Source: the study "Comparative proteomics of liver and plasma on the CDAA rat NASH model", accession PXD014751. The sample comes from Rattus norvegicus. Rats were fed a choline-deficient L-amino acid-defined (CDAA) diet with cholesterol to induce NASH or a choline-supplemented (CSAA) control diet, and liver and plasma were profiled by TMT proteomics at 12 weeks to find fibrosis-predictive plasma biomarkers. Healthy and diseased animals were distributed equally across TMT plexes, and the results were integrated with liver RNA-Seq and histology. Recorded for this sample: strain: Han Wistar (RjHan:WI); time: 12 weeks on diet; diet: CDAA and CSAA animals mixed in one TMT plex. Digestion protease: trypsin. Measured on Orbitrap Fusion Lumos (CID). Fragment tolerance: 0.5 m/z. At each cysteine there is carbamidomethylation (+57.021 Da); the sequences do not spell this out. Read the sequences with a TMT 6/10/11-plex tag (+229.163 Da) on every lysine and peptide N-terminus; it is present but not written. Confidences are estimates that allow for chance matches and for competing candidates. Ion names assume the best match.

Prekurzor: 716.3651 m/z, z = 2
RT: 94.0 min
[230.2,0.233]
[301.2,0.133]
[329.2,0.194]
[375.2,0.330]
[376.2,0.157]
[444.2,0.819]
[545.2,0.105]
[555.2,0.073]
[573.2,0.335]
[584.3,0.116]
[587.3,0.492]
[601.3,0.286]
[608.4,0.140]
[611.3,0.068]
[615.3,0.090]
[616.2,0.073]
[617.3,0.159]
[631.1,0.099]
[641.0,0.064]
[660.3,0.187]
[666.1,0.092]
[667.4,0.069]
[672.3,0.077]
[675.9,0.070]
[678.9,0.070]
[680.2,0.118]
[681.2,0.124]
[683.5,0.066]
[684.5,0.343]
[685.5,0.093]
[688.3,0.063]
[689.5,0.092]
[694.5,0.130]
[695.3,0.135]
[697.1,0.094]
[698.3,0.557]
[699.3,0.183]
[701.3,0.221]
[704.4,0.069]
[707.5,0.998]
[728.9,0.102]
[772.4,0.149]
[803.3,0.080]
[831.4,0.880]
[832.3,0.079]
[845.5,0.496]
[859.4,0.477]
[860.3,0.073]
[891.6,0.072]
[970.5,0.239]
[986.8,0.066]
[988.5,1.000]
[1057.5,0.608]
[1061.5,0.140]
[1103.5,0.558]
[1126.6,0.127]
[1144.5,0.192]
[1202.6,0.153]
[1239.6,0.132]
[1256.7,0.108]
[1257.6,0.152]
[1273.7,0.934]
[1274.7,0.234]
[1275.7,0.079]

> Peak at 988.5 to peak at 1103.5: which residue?
The residue mass of aspartate (D) is 115.0, which matches the gap of 115.0.

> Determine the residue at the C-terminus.
Arginine, R.

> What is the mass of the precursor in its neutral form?
Applying (m/z − 1.00728) × 2 yields 1430.716 Da.

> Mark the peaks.
375.2: y3
601.3: y5
772.4: y7
859.4: y8
988.5: y9
1103.5: y10
329.2: b1
444.2: b2
573.2: b3
660.3: b4
831.4: b6
1057.5: b8
1144.5: b9
1257.6: b10
584.3: y5-NH3
698.3: y6-NH3
970.5: y9-H2O
555.2: b3-H2O
1126.6: b9-H2O
1239.6: b10-H2O
301.2: a1
545.2: a3
707.5: parent-H2O^2
699.3: y6-NH3 iso1
832.3: b6 iso1
860.3: y8 iso1

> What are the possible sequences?
VDESGNPESIR - confident

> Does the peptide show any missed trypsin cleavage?
It has none.

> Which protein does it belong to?
Ribosomal protein S6 kinase (Rps6ka3, A0A8I6AR08), residues 560 to 570.

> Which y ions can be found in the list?
y3, y5, y7, y8, y9 and y10.